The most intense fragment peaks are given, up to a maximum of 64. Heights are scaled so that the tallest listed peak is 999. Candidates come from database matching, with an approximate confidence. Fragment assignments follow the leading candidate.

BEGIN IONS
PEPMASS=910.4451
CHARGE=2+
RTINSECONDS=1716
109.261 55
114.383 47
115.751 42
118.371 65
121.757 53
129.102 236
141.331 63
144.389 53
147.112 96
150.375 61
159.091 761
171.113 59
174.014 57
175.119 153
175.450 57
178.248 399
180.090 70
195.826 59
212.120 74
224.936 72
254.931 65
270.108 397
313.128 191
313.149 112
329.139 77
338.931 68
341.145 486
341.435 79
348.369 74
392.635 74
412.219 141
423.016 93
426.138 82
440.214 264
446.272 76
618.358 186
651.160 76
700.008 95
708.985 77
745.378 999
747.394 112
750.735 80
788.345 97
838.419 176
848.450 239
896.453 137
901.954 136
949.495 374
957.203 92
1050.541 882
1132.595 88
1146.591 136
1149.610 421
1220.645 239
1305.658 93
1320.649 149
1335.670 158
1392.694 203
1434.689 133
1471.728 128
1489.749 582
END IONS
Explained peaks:
y1-H2O: 129.10
y1: 147.11
imm(W): 159.09
int. AV: 171.11
int. PGD: 270.11
b3-H2O: 313.13
int. PGDA: 341.15
int. PGDAV: 440.21
y4: 446.27
y6: 618.36
y15++: 745.38
y7: 747.39
y16++: 838.42
y8: 848.45
y9: 949.50
y10: 1050.54
y11: 1149.61
y12: 1220.65
y13: 1335.67
y14: 1392.69
y15-H2O: 1471.73
y15: 1489.75
Peptide call: GSWPGDAVTTTETANGKK, probability 0.99
PTMs: none
Error: +0.5 ppm
Explained intensity: 67%
Cleavages seen: 13 of 17
Order not shown by the fragments: G1-S2, T13-A14, N15-K17

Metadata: Sample source (organism): Prevotella intermedia ATCC 25611 = DSM 20706. The protease here was trypsin. Instrument | Orbitrap Fusion Lumos.